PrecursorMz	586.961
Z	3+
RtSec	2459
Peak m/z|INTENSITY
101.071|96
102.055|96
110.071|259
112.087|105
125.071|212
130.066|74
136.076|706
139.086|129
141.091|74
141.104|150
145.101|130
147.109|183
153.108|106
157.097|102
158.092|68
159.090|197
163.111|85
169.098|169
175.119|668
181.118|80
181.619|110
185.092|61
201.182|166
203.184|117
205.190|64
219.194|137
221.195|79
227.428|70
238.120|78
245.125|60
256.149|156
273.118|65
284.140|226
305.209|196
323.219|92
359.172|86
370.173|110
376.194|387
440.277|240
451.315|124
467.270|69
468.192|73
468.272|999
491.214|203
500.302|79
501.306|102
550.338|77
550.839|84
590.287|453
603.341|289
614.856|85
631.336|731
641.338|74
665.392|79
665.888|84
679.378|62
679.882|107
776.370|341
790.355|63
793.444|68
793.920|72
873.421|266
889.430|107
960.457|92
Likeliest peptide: [iTRAQ8plex]-YYPASPWVDNSR, probability 0.99
PTMs: an iTRAQ 8-plex tag on the N-terminus
Elemental formula: C74[13C]7H115N20[15N]O23
Calculated mass: 1757.8680 Da
Explained intensity: 59%
Cleavages seen: 9 of 11
Measured neutral mass: 1757.861 Da
Stretches of unproven order: P3-A4, N10-S11
Fragment matches: 175.119 y1+; 376.194 y3+; 491.214 y4+; 590.287 y5+; 776.370 y6+; 873.421 y7+; 960.457 y8+; 468.272 b1+; 631.336 b2+; 158.092 y1-NH3+; 245.125 y2-NH3+; 359.172 y3-NH3+; 440.277 a1+; 603.341 a2+; 157.097 int. SP-CO; 169.098 int. PA; 185.092 int. SP; 284.140 int. PW; 112.087 immonium R-NH3; 136.076 immonium Y; 159.090 immonium W

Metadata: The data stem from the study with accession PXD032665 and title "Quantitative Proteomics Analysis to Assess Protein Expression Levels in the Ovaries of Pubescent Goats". Species of origin: Capra hircus. Digestion enzyme: trypsin. MS used: Q Exactive HF.